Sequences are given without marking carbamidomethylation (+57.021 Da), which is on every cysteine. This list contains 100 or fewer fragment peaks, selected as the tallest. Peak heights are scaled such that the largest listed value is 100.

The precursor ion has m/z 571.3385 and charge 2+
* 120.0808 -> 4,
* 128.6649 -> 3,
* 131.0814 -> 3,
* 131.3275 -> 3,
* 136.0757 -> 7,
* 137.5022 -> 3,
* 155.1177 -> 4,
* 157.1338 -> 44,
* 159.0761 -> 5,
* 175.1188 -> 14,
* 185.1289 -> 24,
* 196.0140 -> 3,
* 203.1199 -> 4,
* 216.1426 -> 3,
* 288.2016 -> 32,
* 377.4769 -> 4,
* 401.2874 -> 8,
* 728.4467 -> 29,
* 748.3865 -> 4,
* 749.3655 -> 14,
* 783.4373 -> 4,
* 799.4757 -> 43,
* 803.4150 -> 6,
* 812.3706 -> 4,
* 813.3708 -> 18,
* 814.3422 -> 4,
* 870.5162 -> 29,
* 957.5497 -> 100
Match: ALSAANNVLLR
Est. probability: 0.99
Competing matches: none in contention
PTMs: none
Molecular formula: C49H88N16O15
Mass error: +0.8 ppm
Intensity explained: 78%
Cleavages seen: 7 of 10
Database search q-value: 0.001
Protein: Leucine-rich PPR motif-containing protein, mitochondrial (LOC113497831, A0A7E5VYJ3)
Position in protein: 39-49
Organism: Trichoplusia ni
Order not fixed by the main ion series: A1-L2, N6-V8
Peak identities: 131.0814 (internal-SA-CO), 157.1338 (a2), 159.0761 (internal-SA), 175.1188 (y1), 185.1289 (b2), 288.2016 (y2), 401.2874 (y3), 728.4467 (y6), 799.4757 (y7), 870.5162 (y8), 957.5497 (y9)

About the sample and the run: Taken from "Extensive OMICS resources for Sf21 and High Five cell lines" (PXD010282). Species listed for the study: Spodoptera frugiperda and Trichoplusia ni. Sample details: strain: High Five; material: cells; extract: tryptic peptides, high pH reversed-phase prefractionated; method: MaxQuant Andromeda peak list, HCD FTMS. The protein sample was treated with trypsin for digestion. These are deconvoluted peaks, so an ion of higher charge, the precursor included, can appear at its 1+ m/z.